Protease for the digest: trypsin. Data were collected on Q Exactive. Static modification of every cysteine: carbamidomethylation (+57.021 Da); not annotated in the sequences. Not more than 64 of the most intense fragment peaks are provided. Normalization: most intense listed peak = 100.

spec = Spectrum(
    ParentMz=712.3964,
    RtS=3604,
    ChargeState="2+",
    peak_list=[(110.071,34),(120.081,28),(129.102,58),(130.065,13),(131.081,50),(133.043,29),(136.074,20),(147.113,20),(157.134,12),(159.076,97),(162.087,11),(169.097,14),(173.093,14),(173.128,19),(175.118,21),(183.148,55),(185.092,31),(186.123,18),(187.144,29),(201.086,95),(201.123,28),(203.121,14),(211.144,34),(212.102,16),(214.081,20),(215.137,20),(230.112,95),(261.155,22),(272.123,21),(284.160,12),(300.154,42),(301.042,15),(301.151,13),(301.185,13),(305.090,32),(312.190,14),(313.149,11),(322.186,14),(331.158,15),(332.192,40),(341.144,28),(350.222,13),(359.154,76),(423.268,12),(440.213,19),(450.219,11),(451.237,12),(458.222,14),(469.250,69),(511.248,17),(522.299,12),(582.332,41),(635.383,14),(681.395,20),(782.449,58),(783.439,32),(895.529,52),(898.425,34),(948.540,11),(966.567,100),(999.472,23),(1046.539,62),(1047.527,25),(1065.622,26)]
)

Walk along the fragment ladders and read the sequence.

Precursor (2+) at m/z 712.3964: neutral mass 1422.778 Da.

y fragments, read from the C-terminus, starting with one water and one proton (19.018):
y1 147.113: +128.095 = K
y? 261.155: +114.042 = a gap consistent with N, or G + G
y? 332.192: +71.037 = A
y? 469.250: +137.058 = H
y? 582.332: +113.082 = L/I
y? 681.395: +99.063 = V
y? 782.449: +101.054 = T
y? 895.529: +113.080 = L/I
y? 966.567: +71.038 = A
Whole peptide (MH+) minus the last y ion: 457.22 = a gap, left open

b series from the N-terminal end, starting value H+ (1.007):
b2 159.076: +158.069 = a gap that could be A + S, or G + T
b3 230.112: +71.036 = A
b4 359.154: +129.042 = E
b5 458.222: +99.068 = V

Together the steps give (158.069 Da)AEVALTVLHA(114.042 Da)K, with each open stretch written as its mass. Each L may be isoleucine.

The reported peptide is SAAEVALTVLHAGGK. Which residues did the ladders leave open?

Gap 158.069 -> SA (158.069)
Gap 114.042 -> GG (114.043)
The whole peptide comes to 1422.783 Da, against 1422.778 measured.

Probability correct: 0.99
Ions assigned: y1 +K at 147.113, y3 +GG at 261.155, y4 +A at 332.192, y5 +H at 469.250, y6 +L at 582.332, y7 +V at 681.395, y8 +T at 782.449, y9 +L at 895.529, y10 +A at 966.567, b2 +SA at 159.076, b3 +A at 230.112, b4 +E at 359.154, b5 +V at 458.222, y1-H2O at 129.102, y2-H2O at 186.123, b3-H2O at 212.102, b4-H2O at 341.144, b5-H2O at 440.213, b6-H2O at 511.248, a2 at 131.081, a4 at 331.158, int AE-CO at 173.093, int TV-CO at 173.128, int LT-CO at 187.144, int AE at 201.086, int TV at 201.123, int LT at 215.137, int AAE at 272.123, int AEV at 300.154, int LHA at 322.186, imm. H at 110.071